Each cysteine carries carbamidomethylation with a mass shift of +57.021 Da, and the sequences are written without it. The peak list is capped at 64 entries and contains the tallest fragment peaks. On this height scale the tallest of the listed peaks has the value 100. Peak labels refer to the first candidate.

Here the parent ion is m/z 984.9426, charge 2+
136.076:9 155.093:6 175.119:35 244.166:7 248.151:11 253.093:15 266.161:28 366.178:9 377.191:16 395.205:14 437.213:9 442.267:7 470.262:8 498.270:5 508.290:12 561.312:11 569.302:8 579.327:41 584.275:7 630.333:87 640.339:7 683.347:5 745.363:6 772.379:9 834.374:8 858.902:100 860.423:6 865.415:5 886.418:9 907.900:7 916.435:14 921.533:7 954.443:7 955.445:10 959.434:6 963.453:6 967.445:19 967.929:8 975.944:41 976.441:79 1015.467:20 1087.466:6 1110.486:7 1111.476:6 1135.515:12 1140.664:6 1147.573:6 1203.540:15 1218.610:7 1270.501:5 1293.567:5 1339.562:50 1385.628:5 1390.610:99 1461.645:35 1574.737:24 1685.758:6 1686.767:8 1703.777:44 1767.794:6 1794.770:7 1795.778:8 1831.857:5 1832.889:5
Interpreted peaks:
y1: 175.12
y7: 630.33
y8: 745.36
y11: 1135.52
y13: 1385.63
y16(2+): 858.90
b2: 253.09
b3: 366.18
b4: 437.21
b5: 584.28
b6: 683.35
b7: 834.37
b9: 1110.49
b11: 1339.56
b17: 1794.77
y17-17(2+): 907.90
p-18(2+): 975.94
p-17(2+): 976.44
b17+i: 1795.78
First choice: HDIAFVEFENDGQAGAAR plus a sodium ion in place of a proton (+21.982 Da), site not determined 90%
Protein: U2 small nuclear ribonucleoprotein B'' (SNRPB2, P08579) | Protein positions: 187-204 | Species: Homo sapiens | Observed mass: 1967.871 Da

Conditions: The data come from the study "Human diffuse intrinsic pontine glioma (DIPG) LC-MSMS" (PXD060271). The sample was sourced from Homo sapiens. Digestion was done with trypsin. Data were collected with HCD fragmentation on Q Exactive HF.